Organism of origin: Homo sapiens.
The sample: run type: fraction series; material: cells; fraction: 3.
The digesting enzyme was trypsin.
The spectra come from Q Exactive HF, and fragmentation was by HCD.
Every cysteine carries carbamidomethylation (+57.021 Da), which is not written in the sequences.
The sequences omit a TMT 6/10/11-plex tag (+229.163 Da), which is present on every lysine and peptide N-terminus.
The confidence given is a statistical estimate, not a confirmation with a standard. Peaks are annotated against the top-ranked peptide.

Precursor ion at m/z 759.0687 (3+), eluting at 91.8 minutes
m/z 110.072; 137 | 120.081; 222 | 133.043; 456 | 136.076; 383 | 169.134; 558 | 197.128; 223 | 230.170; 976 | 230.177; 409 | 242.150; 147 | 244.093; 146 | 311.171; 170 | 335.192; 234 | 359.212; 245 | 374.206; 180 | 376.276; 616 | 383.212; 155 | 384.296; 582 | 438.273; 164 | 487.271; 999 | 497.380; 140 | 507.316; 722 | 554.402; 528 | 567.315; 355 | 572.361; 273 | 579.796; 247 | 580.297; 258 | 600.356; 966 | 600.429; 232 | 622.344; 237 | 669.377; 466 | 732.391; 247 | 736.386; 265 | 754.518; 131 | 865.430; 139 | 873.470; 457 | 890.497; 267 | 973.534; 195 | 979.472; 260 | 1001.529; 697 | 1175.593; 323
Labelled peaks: 133.043 = imm(C(cam)), 169.134 = int VP-CO, 197.128 = int VP, 230.170 = cleaved tag, 242.150 = int QI, 244.093 = int NE, 311.171 = int PVN, 359.212 = b1, 376.276 = y1, 438.273 = int LQVP, 487.271 = b2, 507.316 = y2, 572.361 = a3, 600.356 = b3, 622.344 = y3, 736.386 = y4, 865.430 = y5, 873.470 = b5, 973.534 = a6, 979.472 = y6, 1001.529 = b6, 1175.593 = y8
Proposed sequence: EQICLQVPVNENDMK
Confidence: 0.99
PTMs: only the fixed ones | Elemental formula: C91[13C]8H165N23[15N]2O31S2 | Calculated monoisotopic mass: 2274.1754 Da | Precursor mass error: +3.9 ppm | Share of listed intensity explained: 64% | Bond coverage: 12 of 14 | From protein: 5-formyltetrahydrofolate cyclo-ligase (MTHFS, P49914) | Residues: 177-191 | Species: Homo sapiens | Precursor neutral mass: 2274.184 Da